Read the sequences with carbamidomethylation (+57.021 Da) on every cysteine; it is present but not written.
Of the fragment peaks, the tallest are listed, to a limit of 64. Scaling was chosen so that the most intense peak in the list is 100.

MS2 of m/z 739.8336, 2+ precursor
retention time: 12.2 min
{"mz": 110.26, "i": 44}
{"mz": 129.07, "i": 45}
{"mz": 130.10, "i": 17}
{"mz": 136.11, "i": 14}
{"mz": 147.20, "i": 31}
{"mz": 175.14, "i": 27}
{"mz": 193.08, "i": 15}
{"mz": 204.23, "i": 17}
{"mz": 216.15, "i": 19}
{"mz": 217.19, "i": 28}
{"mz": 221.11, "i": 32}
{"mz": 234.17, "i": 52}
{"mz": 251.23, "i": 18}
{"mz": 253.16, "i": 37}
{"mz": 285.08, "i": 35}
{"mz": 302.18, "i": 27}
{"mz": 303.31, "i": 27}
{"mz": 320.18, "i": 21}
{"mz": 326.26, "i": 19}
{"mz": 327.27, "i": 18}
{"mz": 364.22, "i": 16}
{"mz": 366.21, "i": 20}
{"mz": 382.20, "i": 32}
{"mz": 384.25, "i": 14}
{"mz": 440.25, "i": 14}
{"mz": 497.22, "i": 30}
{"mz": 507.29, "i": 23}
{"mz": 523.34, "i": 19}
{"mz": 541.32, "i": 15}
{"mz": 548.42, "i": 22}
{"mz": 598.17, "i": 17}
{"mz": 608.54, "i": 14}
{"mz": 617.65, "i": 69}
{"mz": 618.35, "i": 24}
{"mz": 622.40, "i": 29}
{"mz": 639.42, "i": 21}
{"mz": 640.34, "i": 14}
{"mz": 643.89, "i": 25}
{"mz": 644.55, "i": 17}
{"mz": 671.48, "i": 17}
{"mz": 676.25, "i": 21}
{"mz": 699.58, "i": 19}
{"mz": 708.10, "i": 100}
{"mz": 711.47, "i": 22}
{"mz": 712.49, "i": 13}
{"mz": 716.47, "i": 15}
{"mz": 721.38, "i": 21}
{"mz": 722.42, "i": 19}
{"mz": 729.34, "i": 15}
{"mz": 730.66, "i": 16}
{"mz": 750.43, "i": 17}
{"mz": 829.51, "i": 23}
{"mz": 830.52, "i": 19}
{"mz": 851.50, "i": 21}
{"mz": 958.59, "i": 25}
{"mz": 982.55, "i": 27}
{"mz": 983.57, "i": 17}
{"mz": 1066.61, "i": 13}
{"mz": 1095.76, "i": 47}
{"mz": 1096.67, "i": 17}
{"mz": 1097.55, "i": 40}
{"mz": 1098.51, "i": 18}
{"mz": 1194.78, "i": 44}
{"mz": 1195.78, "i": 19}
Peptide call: MLHDMTGADSSVSK (prob. 99%)
Elemental formula: C59H99N17O23S2
Theoretical neutral mass: 1477.6541 Da
Error: -1.0 ppm
Intensity explained: 36%
Cleavages seen: 9 of 13
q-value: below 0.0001
Neutral mass: 1477.653 Da
Order not fixed by the main ion series: M1-L2, G7-A8, S10-V12
Explained peaks:
y12^2+: 617.65
y2: 234.17
y1-H2O: 129.07
Imm-H: 110.26
y11: 1097.55
b3: 382.20
y1: 147.20
b4: 497.22
y6: 622.40
a2 or y2-NH3: 217.19
y10: 982.55
y5: 507.29
y9: 851.50
y2-H2O: 216.15
y11 isotope: 1098.51
y10 isotope: 983.57
y8: 750.43
b3-H2O: 364.22
b6: 729.34

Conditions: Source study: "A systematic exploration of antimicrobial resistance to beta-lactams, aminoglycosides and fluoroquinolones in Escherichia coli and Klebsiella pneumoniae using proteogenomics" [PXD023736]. This one is from Escherichia coli. Conditions of this sample: material: cell pellet; medium: Mueller-Hinton II broth; time: overnight culture. Proteolytic enzyme: trypsin. The peptide ions were fragmented by HCD; the mass spectrometer was Orbitrap Fusion Lumos. Fragment masses are of low resolution, good to about 0.5 m/z.